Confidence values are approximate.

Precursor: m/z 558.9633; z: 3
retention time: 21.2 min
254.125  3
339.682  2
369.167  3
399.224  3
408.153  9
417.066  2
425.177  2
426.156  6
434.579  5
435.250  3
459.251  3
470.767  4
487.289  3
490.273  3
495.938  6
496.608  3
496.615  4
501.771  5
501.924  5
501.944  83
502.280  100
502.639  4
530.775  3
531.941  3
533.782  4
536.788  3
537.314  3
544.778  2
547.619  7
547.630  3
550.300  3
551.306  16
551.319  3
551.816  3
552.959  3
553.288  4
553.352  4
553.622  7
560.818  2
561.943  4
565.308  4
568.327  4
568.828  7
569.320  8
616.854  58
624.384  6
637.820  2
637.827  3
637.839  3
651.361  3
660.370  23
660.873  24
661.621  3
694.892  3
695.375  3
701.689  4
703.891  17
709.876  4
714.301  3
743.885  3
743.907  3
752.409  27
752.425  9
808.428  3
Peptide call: GNPSSPPVVDTAHGKVL (high, 90%)
Mods: none; Molecular formula: C73H119N21O24; Theoretical neutral mass: 1673.8737 Da; Share of listed intensity explained: 66%; Backbone bonds with an ion: 7 of 16; From protein: Carboxylesterase 1F (Ces1f, Q91WU0); Taxon: Mus musculus; Measured neutral mass: 1673.868 Da; Order taken from the database: G1-N2, P7-T11, H13-L17
What each peak is:
254.125  3 n/a
339.682  2 n/a
369.167  3 n/a
399.224  3 n/a
408.153  9 n/a
417.066  2 n/a
425.177  2 b5-H2O
426.156  6 n/a
434.579  5 n/a
435.250  3 n/a
459.251  3 n/a
470.767  4 n/a
487.289  3 n/a
490.273  3 n/a
495.938  6 n/a
496.608  3 n/a
496.615  4 n/a
501.771  5 n/a
501.924  5 n/a
501.944  83 y15+++
502.280  100 y15+++ M+1
502.639  4 n/a
530.775  3 n/a
531.941  3 n/a
533.782  4 n/a
536.788  3 n/a
537.314  3 n/a
544.778  2 n/a
547.619  7 n/a
547.630  3 n/a
550.300  3 n/a
551.306  16 n/a
551.319  3 n/a
551.816  3 n/a
552.959  3 p-H2O+++
553.288  4 p-NH3+++
553.352  4 y5
553.622  7 p-NH3+++ M+1
560.818  2 n/a
561.943  4 n/a
565.308  4 n/a
568.327  4 y11++
568.828  7 n/a
569.320  8 n/a
616.854  58 y12++
624.384  6 y6
637.820  2 n/a
637.827  3 n/a
637.839  3 n/a
651.361  3 y13-H2O++
660.370  23 y13++
660.873  24 y13++ M+1
661.621  3 n/a
694.892  3 n/a
695.375  3 y14-NH3++
701.689  4 n/a
703.891  17 y14++
709.876  4 n/a
714.301  3 n/a
743.885  3 n/a
743.907  3 y15-NH3++
752.409  27 y15++
752.425  9 n/a
808.428  3 n/a

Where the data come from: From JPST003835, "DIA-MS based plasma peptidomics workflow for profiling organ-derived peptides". Sample: Mus musculus. Conditions of this sample: material: liver; extract: endogenous peptide extract. Digestion protocol: none (no protease). Instrument for these spectra: timsTOF HT.